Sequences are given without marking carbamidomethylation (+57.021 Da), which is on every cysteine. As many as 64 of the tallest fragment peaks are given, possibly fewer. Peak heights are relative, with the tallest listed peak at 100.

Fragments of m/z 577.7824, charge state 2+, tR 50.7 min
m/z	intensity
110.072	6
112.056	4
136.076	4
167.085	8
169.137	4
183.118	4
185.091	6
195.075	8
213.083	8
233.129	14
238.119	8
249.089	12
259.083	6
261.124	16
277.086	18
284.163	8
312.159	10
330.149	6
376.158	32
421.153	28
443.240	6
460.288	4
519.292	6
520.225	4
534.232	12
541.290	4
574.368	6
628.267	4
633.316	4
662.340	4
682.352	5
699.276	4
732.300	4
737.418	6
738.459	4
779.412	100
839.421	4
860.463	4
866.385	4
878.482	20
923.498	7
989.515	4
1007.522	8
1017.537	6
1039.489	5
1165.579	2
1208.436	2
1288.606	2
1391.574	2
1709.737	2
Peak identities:
y4	519.29
y5 +Y	682.35
y6 +P	779.41
y7 +V	878.48
y8 +E	1007.52
b2 +M[Oxidation]E	277.09
b3 +V	376.16
y8-H2O	989.52
b6-CH4SO	732.30
a2	249.09
int PY-CO	233.13
int PY	261.12
int PYC	421.15
int VPYC	520.23
imm. Y	136.08
Match: M[Oxidation]EVPYCIVK, probability 99%
Modified residues: oxidation on M1
Calculated monoisotopic mass: 1153.5512 Da
Precursor error: -0.8 ppm
Explained intensity: 60%
Backbone bonds with an ion: 5 of 8
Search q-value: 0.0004
Precursor neutral mass: 1153.550 Da

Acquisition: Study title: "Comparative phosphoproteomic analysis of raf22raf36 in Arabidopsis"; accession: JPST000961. This one is from Arabidopsis thaliana. Digestion enzyme: trypsin. The experiment used TripleTOF 5600 as its mass spectrometer.